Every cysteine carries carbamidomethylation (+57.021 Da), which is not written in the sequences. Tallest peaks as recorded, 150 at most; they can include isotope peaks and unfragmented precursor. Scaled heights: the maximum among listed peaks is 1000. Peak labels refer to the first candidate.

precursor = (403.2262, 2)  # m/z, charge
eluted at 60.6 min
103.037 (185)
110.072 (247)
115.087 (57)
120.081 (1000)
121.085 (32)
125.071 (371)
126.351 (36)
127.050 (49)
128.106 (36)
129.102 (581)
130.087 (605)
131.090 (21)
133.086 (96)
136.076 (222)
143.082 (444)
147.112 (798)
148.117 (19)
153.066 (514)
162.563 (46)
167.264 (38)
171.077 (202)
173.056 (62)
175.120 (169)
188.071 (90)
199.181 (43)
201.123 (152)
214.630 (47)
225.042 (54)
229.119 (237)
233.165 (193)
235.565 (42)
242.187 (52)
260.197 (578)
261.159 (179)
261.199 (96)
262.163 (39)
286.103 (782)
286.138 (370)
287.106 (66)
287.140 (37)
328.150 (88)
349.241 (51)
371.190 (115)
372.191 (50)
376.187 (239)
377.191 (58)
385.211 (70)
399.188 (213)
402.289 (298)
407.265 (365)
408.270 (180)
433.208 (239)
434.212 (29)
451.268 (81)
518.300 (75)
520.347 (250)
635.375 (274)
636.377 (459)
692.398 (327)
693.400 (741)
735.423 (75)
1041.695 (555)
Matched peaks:
  147.11 y1
  260.20 y2
  407.27 y3
  520.35 y4
  635.38 y5
  692.40 y6
  171.08 b2
  286.10 b3
  399.19 b4
  129.10 y1-H2O
  130.09 y1-NH3
  242.19 y2-H2O
  153.07 b2-H2O
  143.08 a2
  371.19 a4
  173.06 int GD
  201.12 int DL-CO
  229.12 int DL
  233.17 int LF-CO
  261.16 int LF
  286.14 int GDL
  376.19 int DLF
  433.21 int GDLF
  120.08 immonium F
  121.09 immonium F isotope
  131.09 y1-NH3 isotope
  148.12 y1 isotope
  261.20 y2 isotope
  262.16 int LF isotope
  287.11 b3 isotope
  287.14 int GDL isotope
  372.19 a4 isotope
  377.19 int DLF isotope
  408.27 y3 isotope
  434.21 int GDLF isotope
Peptide call: [Acetyl]-AGDLFLK
Match confidence: 0.90
Chemical formula: C38H60N8O11
Calculated mass: 804.4382 Da
Error: -0.4 ppm
Explained intensity: 68%
Cleavages seen: 6 of 6
Precursor neutral mass: 804.438 Da
Order taken from the database: none

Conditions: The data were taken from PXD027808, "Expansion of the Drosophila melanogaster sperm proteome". organism=Drosophila melanogaster. The sample: strain: w1118; material: sperm from seminal vesicles; time: 7 days old; medium: cornmeal medium. Enzyme used for proteolysis: trypsin. Run on Q Exactive.